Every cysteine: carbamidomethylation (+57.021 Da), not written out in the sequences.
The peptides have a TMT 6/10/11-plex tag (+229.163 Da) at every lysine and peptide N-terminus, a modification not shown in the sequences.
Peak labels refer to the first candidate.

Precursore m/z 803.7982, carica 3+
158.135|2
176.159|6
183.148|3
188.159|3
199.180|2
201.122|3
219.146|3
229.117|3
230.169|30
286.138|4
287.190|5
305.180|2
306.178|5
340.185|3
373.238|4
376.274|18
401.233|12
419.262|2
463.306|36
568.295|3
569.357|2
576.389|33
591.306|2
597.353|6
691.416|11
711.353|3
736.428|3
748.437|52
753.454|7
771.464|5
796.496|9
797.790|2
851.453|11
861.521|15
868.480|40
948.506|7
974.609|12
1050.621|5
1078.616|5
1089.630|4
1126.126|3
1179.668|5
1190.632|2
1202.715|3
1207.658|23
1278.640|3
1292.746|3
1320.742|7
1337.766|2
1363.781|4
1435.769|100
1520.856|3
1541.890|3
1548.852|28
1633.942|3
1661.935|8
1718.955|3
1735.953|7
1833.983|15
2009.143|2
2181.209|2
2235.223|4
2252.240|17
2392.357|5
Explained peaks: {"int. IS": 201.122, "int. LD": 229.117, "cleaved tag": 230.169, "int. IGD": 286.138, "b1": 287.190, "int. PIE": 340.185, "a2": 373.238, "y1": 376.274, "b2": 401.233, "y2": 463.306, "int. PIELD": 568.295, "a4": 569.357, "y3": 576.389, "b4": 597.353, "y4": 691.416, "b5-NH3": 736.428, "y5": 748.437, "b5": 753.454, "prec-H2O+++": 797.790, "b6-NH3": 851.453, "y6": 861.521, "b6": 868.480, "b7-NH3": 948.506, "y7": 974.609, "a8": 1050.621, "b8": 1078.616, "y8": 1089.630, "a9": 1179.668, "b9-NH3": 1190.632, "y9": 1202.715, "b9": 1207.658, "a10": 1292.746, "b10": 1320.742, "b11": 1435.769, "a12": 1520.856, "y12": 1541.890, "b12": 1548.852, "a13": 1633.942, "b13": 1661.935, "b14": 1718.955, "b15": 1833.983, "y16": 2009.143}
Putative peptide: GNPVRDPIELDLIGDISK - firm, 99%
Modified residues: only the fixed ones; Chemical formula: C101[13C]8H183N25[15N]2O33; Theoretical neutral mass: 2408.3681 Da; Mass error: +1.9 ppm; Share of listed intensity explained: 85%; From protein: Rho GDP-dissociation inhibitor 3 (NEMVEDRAFT_v1g170702, A7SHH6); Protein positions: 79-96; Taxon: Nematostella vectensis

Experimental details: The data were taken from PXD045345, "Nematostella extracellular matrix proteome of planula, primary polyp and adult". Organism(s): Nematostella vectensis. Sample details: material: decellularized mesoglea (extracellular matrix). The sample was digested using trypsin. The data come from Q Exactive.